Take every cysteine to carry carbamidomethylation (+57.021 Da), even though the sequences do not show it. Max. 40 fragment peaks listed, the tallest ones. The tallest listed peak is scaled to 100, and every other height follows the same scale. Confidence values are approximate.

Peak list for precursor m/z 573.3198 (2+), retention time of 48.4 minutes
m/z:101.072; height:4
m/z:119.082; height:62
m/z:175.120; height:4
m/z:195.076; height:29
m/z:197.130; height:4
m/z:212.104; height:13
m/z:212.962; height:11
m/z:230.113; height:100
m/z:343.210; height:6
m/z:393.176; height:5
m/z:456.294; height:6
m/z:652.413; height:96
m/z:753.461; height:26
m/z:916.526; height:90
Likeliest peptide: TQYTPVIAPR
Assignment confidence: confident
Mods: none
Matched intensity: 78%
Backbone bonds with an ion: 6 of 9
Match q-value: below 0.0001
Order not shown by the fragments: T1-Q2, P5-V6, A8-P9
Ions assigned:
101.07,imm. Q
175.12,y1
197.13,internal-PV
212.10,b2-H2O
230.11,b2
343.21,y3
393.18,b3
456.29,y4
652.41,y6
753.46,y7
916.53,y8

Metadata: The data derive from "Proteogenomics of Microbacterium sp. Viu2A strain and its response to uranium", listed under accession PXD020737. Origin (species): Microbacterium sp. Conditions of this sample: strain: Viu2A. Enzyme used for proteolysis: trypsin. Recorded on Q Exactive HF.